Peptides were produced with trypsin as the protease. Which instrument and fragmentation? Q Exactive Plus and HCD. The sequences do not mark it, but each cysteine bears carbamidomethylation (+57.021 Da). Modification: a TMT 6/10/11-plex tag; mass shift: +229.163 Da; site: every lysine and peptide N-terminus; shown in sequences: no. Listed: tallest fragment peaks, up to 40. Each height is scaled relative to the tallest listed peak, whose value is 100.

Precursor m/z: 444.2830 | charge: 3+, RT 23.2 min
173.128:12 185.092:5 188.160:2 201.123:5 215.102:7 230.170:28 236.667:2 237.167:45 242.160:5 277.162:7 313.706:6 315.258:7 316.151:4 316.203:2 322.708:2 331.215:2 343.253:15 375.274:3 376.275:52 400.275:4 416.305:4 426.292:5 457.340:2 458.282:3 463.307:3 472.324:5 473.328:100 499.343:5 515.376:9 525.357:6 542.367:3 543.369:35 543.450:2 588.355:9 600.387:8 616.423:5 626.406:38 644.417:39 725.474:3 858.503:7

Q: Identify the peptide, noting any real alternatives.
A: LTVTVDPK
Conf.: 99%

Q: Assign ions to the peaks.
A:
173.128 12 internal-TV-CO
185.092 5 none
188.160 2 none
201.123 5 internal-TV
215.102 7 internal-VD
230.170 28 intact tag
236.667 2 none
237.167 45 y2 2+
242.160 5 none
277.162 7 none
313.706 6 none
315.258 7 a1
316.151 4 internal-TVD
316.203 2 none
322.708 2 none
331.215 2 none
343.253 15 b1
375.274 3 none
376.275 52 y1
400.275 4 none
416.305 4 a2
426.292 5 b2-H2O
457.340 2 none
458.282 3 none
463.307 3 none
472.324 5 none
473.328 100 y2
499.343 5 none
515.376 9 a3
525.357 6 b3-H2O
542.367 3 none
543.369 35 b3
543.450 2 none
588.355 9 y3
600.387 8 none
616.423 5 a4
626.406 38 b4-H2O
644.417 39 b4
725.474 3 b5-H2O
858.503 7 b6

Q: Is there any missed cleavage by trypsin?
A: None.

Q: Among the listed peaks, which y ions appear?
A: y1, y2 and y3.

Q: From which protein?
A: Vigilin (HDLBP, P81021), residues 1057 to 1064.

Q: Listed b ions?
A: b1, b3, b4 and b6.